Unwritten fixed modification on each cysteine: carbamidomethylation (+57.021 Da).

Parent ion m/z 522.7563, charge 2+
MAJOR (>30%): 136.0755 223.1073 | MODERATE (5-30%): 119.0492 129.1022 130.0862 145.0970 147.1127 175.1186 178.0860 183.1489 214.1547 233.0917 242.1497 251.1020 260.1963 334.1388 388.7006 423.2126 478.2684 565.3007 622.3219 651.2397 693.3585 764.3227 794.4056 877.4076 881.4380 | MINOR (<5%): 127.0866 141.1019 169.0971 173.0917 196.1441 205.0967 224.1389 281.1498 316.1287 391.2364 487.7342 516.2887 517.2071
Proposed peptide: YSTAGSSMLK (99%)
Modified residues: none | Elemental formula: C44H73N11O16S | Explained intensity: 74% | Bond coverage: 9 of 9 | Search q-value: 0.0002 | Order not fixed by the main ion series: none
Identified fragments: {"129.10": "y1-H2O", "130.09": "y1-NH3", "136.08": "imm Y", "145.10": "internal TA-CO", "147.11": "y1", "173.09": "internal TA", "223.11": "a2", "233.09": "b2-H2O", "251.10": "b2", "260.20": "y2", "334.14": "b3-H2O", "388.70": "y8-H2O++", "391.24": "y3", "478.27": "y4", "565.30": "y5", "622.32": "y6", "693.36": "y7", "794.41": "y8", "881.44": "y9"}

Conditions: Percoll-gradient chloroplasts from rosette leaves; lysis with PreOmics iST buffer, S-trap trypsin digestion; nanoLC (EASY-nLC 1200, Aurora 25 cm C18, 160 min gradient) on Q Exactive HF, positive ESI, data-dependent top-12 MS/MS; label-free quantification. Sample details: organism: Arabidopsis thaliana; strain: Col-0; material: purified chloroplasts from rosette leaves; time: about 9 weeks after sowing; medium: potting mix, short day (10 h light); extract: PreOmics iST lysis, S-trap tryptic digest. Digest: trypsin. MS2 spectra: HCD, acquired on Q Exactive HF.